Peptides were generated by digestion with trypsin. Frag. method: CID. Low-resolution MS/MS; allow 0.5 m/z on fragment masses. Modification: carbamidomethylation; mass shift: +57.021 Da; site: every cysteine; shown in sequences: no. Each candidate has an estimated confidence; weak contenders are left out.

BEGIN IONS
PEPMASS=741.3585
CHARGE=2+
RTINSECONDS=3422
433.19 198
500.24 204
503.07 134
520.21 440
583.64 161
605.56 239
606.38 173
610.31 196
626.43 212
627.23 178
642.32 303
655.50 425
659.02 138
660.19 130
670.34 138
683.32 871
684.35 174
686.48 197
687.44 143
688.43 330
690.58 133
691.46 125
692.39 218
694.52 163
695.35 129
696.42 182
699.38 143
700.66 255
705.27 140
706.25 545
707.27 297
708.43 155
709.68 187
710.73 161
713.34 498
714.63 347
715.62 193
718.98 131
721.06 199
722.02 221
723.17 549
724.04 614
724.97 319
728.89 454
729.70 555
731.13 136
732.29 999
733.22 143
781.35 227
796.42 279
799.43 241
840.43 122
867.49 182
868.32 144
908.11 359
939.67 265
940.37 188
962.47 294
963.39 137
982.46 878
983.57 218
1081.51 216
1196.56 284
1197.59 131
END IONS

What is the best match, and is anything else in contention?
TALDVDALYSEER
Posterior probability: 0.99

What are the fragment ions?
433.19 (y3), 520.21 (y4), 683.32 (y5), 796.42 (y6), 867.49 (y7), 982.46 (y8), 1081.51 (y9), 1196.56 (y10), 655.50 (y11++), 500.24 (b5), 686.48 (b7), 799.43 (b8), 962.47 (b9), 781.35 (b8-H2O), 732.29 (parent-H2O++), 684.35 (y5 13C), 963.39 (b9 13C), 983.57 (y8 13C), 1197.59 (y10 13C)

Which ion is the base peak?
Identity of m/z 732.29: parent-H2O++ - the whole peptide after loss of water.

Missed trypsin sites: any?
None present.